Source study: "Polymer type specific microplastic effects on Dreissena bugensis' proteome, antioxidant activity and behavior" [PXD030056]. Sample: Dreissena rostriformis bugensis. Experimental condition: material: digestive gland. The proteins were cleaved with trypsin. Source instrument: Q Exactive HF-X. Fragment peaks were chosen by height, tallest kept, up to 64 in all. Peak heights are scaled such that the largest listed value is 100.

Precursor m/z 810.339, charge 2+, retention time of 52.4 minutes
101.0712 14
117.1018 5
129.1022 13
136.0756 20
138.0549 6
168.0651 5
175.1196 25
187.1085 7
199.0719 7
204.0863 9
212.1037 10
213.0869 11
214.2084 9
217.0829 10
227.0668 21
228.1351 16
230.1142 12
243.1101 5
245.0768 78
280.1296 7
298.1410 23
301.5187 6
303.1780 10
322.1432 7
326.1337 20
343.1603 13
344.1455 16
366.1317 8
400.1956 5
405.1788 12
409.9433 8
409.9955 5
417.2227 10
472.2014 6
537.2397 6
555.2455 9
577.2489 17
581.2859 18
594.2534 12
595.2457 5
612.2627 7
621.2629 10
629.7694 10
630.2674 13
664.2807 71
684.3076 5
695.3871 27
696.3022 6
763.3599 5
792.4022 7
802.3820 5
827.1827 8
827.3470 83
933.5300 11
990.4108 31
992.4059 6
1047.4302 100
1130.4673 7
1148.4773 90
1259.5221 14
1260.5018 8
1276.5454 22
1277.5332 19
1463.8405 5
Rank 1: EDVQTGYYSC[Carbamidomethyl]NQR
Reliability: near certain
Mods: carbamidomethylation on C10
Calculated monoisotopic mass: 1618.6682 Da
Intensity explained: 72%
Bonds covered: 11 of 12
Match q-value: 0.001
Peptide ends: one end was not made by the enzyme
Annotation: y1 = 175.12; y2 = 303.18; y3 = 417.22; y4 = 577.25; y5 = 664.28; y6 = 827.35; y7 = 990.41; y8 = 1047.43; y9 = 1148.48; y10 = 1276.55; b2 = 245.08; b3 = 344.15; b4 = 472.20; b6 = 630.27; y3-17 = 400.20; y6-18^2 = 405.18; y9-18 = 1130.47; y10-17 = 1259.52; y10-18^2 = 629.77; b2-18 = 227.07; b3-18 = 326.13; b5-18 = 555.25; b6-18 = 612.26; a2 = 217.08; internal QT-18 = 212.10; internal VQ = 228.14; internal QT = 230.11; internal NQ = 243.11; internal DVQ = 343.16; imm. Q = 101.07; imm. Y = 136.08